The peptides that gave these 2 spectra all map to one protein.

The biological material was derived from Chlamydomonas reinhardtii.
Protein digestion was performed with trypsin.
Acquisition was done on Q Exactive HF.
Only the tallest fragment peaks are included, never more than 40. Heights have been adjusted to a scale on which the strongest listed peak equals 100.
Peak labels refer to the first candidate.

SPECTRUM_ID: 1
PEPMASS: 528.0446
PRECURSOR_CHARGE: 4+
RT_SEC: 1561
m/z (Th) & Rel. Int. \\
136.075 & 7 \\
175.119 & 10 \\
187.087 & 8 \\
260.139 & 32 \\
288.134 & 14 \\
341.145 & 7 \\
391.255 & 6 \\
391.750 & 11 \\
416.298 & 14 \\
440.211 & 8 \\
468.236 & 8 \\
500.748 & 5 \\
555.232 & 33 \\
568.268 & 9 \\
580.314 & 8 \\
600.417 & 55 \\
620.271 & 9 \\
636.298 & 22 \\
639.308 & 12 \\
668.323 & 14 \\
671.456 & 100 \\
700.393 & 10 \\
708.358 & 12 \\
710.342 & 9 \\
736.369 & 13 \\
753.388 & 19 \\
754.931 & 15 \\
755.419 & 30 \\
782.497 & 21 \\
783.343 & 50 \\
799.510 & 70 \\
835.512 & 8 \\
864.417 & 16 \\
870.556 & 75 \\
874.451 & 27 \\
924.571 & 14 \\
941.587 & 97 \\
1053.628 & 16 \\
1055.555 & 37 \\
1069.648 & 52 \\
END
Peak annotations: 175.119: y1 | 260.139: a2 | 288.134: b2 | 341.145: int(PEN) | 391.750: y7-NH3^2 | 416.298: y3 | 440.211: int(PENV) | 600.417: y5 | 639.308: int(PENVQA) | 671.456: y6 | 754.931: y14^2 | 799.510: y7 | 870.556: y8 | 941.587: y9 | 1069.648: y10
Peptide: TWQGKPENVQAAQAALLKR
Posterior probability: 99%
Competing matches: none close

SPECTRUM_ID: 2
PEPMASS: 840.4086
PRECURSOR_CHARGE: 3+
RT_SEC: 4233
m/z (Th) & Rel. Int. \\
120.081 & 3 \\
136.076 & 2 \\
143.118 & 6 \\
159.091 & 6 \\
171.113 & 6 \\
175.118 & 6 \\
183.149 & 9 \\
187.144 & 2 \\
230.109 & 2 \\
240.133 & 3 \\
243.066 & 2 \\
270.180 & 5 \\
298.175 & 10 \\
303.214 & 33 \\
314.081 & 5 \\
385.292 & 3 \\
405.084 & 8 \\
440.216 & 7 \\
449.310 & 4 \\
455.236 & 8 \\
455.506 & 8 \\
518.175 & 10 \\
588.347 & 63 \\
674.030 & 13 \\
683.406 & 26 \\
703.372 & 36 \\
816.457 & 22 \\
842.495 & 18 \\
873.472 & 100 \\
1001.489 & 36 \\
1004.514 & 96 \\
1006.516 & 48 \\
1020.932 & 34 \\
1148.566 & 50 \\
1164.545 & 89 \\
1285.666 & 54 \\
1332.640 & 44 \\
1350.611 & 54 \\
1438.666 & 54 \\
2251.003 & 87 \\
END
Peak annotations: 143.118: a2 | 159.091: imm W | 171.113: b2 | 175.118: y1 | 270.180: b3 | 298.175: int(PLS) | 303.214: y2 | 588.347: y5 | 703.372: y6 | 816.457: y7 | 873.472: y8 | 1004.514: y9 | 1164.545: y10 | 1350.611: y11
Peptide: GLVPLSNTNGESWC(cam)MGLDGLDKR
Posterior probability: 99%
Competing matches: none close

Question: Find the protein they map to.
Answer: Fructose-bisphosphate aldolase 1, chloroplastic (ALDCHL, Q42690).

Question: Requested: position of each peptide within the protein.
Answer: GLVPLSNTNGESWCMGLDGLDKR (129-151), TWQGKPENVQAAQAALLKR (327-345).

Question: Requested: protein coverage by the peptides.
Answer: A total of 42 of 377 residues (11%).